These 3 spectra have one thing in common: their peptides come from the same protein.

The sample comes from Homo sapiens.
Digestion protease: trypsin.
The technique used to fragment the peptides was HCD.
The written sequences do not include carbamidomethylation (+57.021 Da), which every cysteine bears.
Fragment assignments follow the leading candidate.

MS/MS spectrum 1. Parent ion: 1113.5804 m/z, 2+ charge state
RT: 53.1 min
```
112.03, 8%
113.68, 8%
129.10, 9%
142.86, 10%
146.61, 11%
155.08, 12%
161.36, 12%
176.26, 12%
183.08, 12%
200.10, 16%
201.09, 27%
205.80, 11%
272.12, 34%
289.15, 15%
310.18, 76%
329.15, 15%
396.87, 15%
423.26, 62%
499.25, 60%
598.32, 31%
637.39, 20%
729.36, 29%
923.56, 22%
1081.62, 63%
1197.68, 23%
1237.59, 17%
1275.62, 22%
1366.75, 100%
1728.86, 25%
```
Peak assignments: 310.18 y2; 423.26 y3; 637.39 y5; 923.56 y8; 1081.62 y10; 1366.75 y13; 201.09 b2; 272.12 b3; 499.25 b5; 598.32 b6; 729.36 b7; 129.10 y1-H2O; 183.08 b2-H2O; 200.10 AQ internal; 329.15 EAQ internal
First choice: AEAQVVMMGLDSAGKTTLLYK
P(correct): 0.99
Alternatives: none in contention

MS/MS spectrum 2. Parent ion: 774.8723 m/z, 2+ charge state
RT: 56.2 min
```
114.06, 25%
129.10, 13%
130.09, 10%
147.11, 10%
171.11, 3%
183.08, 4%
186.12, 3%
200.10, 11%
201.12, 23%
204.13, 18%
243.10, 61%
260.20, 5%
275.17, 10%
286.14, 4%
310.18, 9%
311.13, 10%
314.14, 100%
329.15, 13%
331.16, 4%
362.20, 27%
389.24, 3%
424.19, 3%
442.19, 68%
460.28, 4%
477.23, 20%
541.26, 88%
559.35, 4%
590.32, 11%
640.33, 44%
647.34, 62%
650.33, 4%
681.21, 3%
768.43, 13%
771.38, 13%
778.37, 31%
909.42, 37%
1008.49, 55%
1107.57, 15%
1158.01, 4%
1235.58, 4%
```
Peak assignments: 147.11 y1; 204.13 y2; 275.17 y3; 362.20 y4; 477.23 y5; 590.32 y6; 647.34 y7; 778.37 y8; 909.42 y9; 1008.49 y10; 1107.57 y11; 114.06 b1; 243.10 b2; 314.14 b3; 442.19 b4; 541.26 b5; 640.33 b6; 771.38 b7; 129.10 y1-H2O; 130.09 y1-NH3; 186.12 y2-H2O; 424.19 b4-H2O; 286.14 a3; 171.11 GL internal; 200.10 AQ internal; 311.13 EAQ-H2O internal; 329.15 EAQ internal
First choice: (+42.01)-AEAQVVMMGLDSAGK
P(correct): 0.99
Alternatives: none in contention

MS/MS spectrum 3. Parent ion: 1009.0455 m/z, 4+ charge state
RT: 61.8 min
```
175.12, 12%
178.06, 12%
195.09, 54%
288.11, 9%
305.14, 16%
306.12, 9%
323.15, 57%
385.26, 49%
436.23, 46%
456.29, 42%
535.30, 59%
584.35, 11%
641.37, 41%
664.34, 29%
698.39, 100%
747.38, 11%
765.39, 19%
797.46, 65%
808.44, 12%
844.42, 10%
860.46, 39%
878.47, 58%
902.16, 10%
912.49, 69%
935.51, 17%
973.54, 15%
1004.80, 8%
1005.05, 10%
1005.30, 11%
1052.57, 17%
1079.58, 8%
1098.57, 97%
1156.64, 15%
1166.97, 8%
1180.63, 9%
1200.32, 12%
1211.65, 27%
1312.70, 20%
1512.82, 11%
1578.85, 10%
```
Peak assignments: 175.12 y1; 385.26 y3; 456.29 y4; 584.35 y5; 641.37 y6; 698.39 y7; 797.46 y8; 912.49 y9; 1098.57 y10; 1211.65 y11; 1312.70 y12; 1512.82 y14; 1156.64 y22 2+; 1052.57 y30 3+; 1166.97 y33 3+; 195.09 b2; 323.15 b3; 436.23 b4; 535.30 b5; 664.34 b6; 765.39 b7; 878.47 b8; 1079.58 b30 3+; 305.14 b3-H2O; 306.12 b3-NH3; 860.46 b8-H2O; 1004.80 precursor-NH3 4+; 1005.05 precursor-NH3 4+ 13C; 1005.30 precursor-NH3 4+ 13C2
First choice: GHQLVETLPTVGFNVEPLKAPGHVSLTLWDVGGQAPLR
P(correct): 0.99
Alternatives: none in contention

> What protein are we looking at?
ADP-ribosylation factor-like protein 11 (ARL11, Q969Q4).

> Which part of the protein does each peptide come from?
AEAQVVMMGLDSAGK (11-25), AEAQVVMMGLDSAGKTTLLYK (11-31), GHQLVETLPTVGFNVEPLKAPGHVSLTLWDVGGQAPLR (34-71).

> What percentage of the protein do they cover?
Of 196 residues, they cover 59 (30%).